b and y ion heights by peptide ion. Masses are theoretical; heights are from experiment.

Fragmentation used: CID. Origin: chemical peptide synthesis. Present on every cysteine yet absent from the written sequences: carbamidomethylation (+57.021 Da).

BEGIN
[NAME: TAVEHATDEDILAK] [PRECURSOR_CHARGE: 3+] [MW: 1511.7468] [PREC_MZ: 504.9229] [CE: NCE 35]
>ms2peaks
- 173.09,50 "b2"
- 444.32,10 "y4"
- 556.78,20 "y10++"
- 559.34,10 "y5"
- 621.30,40 "y11++"
- 670.84,999 "y12++"
- 688.39,10 "y6"
- 706.36,100 "y13++"
- 803.41,20 "y7"
- 904.46,10 "y8"
END

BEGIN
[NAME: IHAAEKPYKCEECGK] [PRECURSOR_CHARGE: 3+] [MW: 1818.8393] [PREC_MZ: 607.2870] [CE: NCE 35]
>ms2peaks
- 251.15,150 "b2"
- 322.19,40 "b3"
- 364.16,20 "y3"
- 493.21,10 "y4"
- 522.27,20 "b5"
- 585.75,50 "y9++"
- 650.36,90 "b6"
- 714.32,10 "y11++"
- 728.85,20 "b12++"
- 749.84,140 "y12++"
- 782.28,30 "y6"
- 785.36,999 "y13++"
- 853.88,20 "y14++"
- 1170.49,30 "y9"
END

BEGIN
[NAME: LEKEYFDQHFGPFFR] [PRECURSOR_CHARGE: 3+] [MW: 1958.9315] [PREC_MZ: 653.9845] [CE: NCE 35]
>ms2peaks
- 243.13,62 "b2"
- 283.66,21 "y4++"
- 322.19,21 "y2"
- 332.17,21 "b5++"
- 371.23,42 "b3"
- 385.70,10 "y6++"
- 405.71,21 "b6++"
- 454.23,187 "y7++"
- 463.22,31 "b7++"
- 469.26,21 "y3"
- 500.27,208 "b4"
- 518.26,333 "y8++"
- 527.25,21 "b8++"
- 566.31,229 "y4"
- 575.78,83 "y9++"
- 595.78,239 "b9++"
- 623.33,728 "y5"
- 663.33,42 "b5"
- 669.31,104 "b10++"
- 697.82,42 "b11++"
- 730.84,603 "y11++"
- 770.40,635 "y6"
- 795.36,728 "y12++"
- 810.40,52 "b6"
- 819.88,31 "b13++"
- 859.41,999 "y13++"
- 893.42,31 "b14++"
- 907.46,135 "y7"
- 923.93,114 "y14++"
- 925.43,500 "b7"
- 1035.52,52 "y8"
- 1053.49,62 "b8"
- 1150.54,21 "y9"
- 1190.55,21 "b9"
END